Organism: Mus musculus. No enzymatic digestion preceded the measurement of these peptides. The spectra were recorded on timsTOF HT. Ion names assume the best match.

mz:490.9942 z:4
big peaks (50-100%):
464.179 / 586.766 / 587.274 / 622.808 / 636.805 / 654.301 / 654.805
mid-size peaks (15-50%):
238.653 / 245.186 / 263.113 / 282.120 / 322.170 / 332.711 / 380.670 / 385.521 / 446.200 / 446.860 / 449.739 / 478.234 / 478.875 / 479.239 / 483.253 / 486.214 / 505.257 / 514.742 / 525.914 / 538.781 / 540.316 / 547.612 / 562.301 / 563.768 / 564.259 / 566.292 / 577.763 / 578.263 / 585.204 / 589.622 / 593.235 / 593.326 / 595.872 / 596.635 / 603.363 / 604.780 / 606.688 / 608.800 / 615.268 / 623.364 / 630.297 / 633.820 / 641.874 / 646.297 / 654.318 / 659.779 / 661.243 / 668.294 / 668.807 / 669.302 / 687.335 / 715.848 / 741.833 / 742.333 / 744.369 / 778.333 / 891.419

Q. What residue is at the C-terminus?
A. Residue: leucine or isoleucine (L/I).

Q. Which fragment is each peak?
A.
- y2, 245.186
- b3, 464.179
- b6, 778.333
- b7, 891.419
- b8++, 514.742
- b10++, 586.766
- b11++, 668.294
- b12++, 741.833
- b2-CH4SO, 263.113
- b5-CH4SO, 615.268
- b5-H2O, 661.243
- b6-H2O++, 380.670
- b10-H2O++, 577.763
- b10-NH3++, 578.263
- b11-NH3++, 659.779
- b12++ 13C, 742.333

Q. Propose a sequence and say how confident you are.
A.
1) [Acetyl]-M[Oxidation]HHQSVLHSGYFHPLL: confident

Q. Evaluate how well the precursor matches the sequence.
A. The error is +3.2 ppm, given a calculated m/z of 490.9926.

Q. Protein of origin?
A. Delta-aminolevulinic acid dehydratase (Alad, P10518), residues 1 to 16.